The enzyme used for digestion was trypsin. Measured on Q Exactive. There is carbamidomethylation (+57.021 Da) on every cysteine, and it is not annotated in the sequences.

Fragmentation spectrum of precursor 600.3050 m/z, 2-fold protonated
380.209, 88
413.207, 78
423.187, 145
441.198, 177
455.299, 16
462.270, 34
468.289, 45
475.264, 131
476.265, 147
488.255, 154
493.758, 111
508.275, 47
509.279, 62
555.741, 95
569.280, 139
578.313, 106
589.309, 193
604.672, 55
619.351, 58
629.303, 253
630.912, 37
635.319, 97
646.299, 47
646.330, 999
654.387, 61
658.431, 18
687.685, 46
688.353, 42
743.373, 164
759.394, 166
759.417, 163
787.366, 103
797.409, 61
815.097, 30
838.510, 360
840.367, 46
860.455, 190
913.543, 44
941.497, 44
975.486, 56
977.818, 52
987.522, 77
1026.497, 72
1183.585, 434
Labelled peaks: 475.26 -> y4, 589.31 -> y5 +N, 646.33 -> y6 +G, 759.42 -> y7 +L, 380.21 -> y7^2+, 860.46 -> y8 +T, 975.49 -> y9 +D, 488.26 -> y9^2+, 441.20 -> b4, 840.37 -> b8, 629.30 -> y6-NH3, 423.19 -> b4-H2O, 413.21 -> a4
Ranking:
  [Gln->pyro-Glu]-QLDTLGNDKGR [99%]
Chemical formula: C49H82N16O19 | Calculated monoisotopic mass: 1198.5942 Da | Bonds covered: 7 of 10 | Order taken from the database: Q1-L2, K9-R11